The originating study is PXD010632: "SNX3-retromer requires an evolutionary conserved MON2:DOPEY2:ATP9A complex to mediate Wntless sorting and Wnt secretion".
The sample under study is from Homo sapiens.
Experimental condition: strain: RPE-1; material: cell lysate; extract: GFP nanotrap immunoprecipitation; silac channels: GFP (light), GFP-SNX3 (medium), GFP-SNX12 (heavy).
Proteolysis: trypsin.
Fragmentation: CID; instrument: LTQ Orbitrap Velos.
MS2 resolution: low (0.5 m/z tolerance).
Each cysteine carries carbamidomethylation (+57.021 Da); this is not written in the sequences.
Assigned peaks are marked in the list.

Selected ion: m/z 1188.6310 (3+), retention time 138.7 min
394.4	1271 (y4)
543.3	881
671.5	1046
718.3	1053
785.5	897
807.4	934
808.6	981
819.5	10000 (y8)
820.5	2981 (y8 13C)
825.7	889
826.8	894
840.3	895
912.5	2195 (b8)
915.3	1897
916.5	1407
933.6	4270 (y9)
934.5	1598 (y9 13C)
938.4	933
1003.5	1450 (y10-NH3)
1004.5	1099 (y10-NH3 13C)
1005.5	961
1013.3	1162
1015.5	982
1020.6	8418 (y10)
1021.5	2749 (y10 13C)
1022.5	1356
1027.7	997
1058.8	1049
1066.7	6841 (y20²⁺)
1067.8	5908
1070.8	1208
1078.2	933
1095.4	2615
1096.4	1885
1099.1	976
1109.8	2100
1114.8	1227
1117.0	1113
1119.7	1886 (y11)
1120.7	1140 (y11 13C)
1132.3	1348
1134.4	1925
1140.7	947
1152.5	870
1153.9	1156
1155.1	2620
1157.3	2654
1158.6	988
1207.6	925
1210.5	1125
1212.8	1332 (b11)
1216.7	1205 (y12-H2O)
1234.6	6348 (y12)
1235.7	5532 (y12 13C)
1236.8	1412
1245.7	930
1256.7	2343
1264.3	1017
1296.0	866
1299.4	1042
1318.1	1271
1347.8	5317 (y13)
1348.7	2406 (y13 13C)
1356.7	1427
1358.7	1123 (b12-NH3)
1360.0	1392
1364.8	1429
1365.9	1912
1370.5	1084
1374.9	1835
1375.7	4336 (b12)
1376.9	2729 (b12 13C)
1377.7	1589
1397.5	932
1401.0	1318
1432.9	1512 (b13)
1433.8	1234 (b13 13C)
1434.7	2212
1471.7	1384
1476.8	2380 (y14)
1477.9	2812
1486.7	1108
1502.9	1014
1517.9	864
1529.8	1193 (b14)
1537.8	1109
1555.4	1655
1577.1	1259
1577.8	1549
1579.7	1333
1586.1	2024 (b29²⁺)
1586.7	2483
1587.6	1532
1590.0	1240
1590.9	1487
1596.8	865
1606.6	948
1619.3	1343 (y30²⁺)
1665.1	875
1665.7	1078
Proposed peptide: LITK(+4)PQNLNDAYGPPSNFLEIDVSNPQTVGVGR(+6)
Conf.: high, 90%
Modifications: a SILAC label on K4 and a heavy SILAC label on R33
Elemental formula: C151[13C]6H245[2H]4N43O51
Bonds covered: 14 of 32
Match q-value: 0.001
Protein's organism: Homo sapiens